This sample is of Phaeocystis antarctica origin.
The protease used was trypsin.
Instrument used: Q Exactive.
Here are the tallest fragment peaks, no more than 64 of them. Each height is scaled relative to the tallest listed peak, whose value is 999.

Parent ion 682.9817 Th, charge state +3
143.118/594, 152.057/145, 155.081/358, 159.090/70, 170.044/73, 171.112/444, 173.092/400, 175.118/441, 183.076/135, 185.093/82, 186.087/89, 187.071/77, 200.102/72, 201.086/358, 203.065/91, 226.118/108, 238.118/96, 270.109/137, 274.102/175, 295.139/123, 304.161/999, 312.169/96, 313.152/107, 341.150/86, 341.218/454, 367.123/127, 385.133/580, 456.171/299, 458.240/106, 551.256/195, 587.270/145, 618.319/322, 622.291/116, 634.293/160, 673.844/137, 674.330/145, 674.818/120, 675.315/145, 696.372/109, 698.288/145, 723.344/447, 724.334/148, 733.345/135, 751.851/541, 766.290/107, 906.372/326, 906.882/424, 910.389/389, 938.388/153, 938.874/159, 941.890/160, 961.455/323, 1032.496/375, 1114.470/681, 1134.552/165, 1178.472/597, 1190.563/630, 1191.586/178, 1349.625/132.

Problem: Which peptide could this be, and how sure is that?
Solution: EASDAAGPSAGTAEVDAKDER 99%

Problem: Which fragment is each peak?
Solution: 304.161 -> y2, 1190.563 -> y11, 385.133 -> b4-H2O, 751.851 -> y15++, 723.344 -> y14++, 175.118 -> y1, 173.092 -> a2, 1032.496 -> y9, 201.086 -> b2, 155.081 -> internal GP, 961.455 -> y8, 618.319 -> y5, 456.171 -> b5-H2O, 274.102 -> internal ASD, 675.315 -> y13++ isotope, 587.270 -> y11-NH3++, 270.109 -> b3-H2O, 733.345 -> y6, 183.076 -> b2-H2O, 674.818 -> y13++, 622.291 -> y12-H2O++, 226.118 -> internal AGP, 203.065 -> internal SD, 185.093 -> internal PS, 187.071 -> internal DA, 200.102 -> internal AAG

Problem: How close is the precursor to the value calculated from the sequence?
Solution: Against the calculated m/z of 682.9785, the error is +4.6 ppm.

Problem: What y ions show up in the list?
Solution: y1, y2, y5, y6, y8, y9, y11, y13, y14 and y15.

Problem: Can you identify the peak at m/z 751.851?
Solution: The identity of the m/z 751.851 peak is y15++: the last 15 residues (GPSAGTAEVDAKDER), charge 2+.

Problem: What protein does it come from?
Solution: Uncharacterized protein (PANT1444_LOCUS11982, A0A7S0HRB3), residues 30 to 50.